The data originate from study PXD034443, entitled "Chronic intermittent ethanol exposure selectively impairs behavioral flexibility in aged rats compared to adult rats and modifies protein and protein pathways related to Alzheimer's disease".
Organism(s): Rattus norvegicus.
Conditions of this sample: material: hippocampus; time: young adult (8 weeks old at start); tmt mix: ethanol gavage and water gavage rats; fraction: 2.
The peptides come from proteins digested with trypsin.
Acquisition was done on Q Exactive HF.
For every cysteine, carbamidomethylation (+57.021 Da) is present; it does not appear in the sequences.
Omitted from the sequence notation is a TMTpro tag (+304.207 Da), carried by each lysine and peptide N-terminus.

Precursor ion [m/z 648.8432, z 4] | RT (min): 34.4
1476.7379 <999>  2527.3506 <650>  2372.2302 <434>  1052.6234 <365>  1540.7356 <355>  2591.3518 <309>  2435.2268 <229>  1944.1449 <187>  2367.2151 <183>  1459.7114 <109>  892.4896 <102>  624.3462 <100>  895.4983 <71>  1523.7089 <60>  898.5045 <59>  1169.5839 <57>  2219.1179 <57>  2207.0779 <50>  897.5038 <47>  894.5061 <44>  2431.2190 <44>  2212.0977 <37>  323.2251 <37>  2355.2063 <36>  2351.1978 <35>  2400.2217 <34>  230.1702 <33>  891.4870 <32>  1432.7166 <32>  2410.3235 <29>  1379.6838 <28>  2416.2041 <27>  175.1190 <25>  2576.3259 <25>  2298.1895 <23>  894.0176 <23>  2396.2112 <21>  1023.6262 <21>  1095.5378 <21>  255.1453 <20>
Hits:
* AEKDPPSM[Oxidation]ACTRPPSAPR (0.60)
* anything else (0.40)
Precursor neutral mass: 2591.344 Da
Fragment matches: y1 175.12 | y2-NH3 255.15 | y6 624.35 | b4 1052.62 | y10-NH3 1095.54 | y13-CH4SO 1379.68 | y14-CH4SO 1476.74 | y14-NH3 1523.71 | y14 1540.74 | b17-H2O 2400.22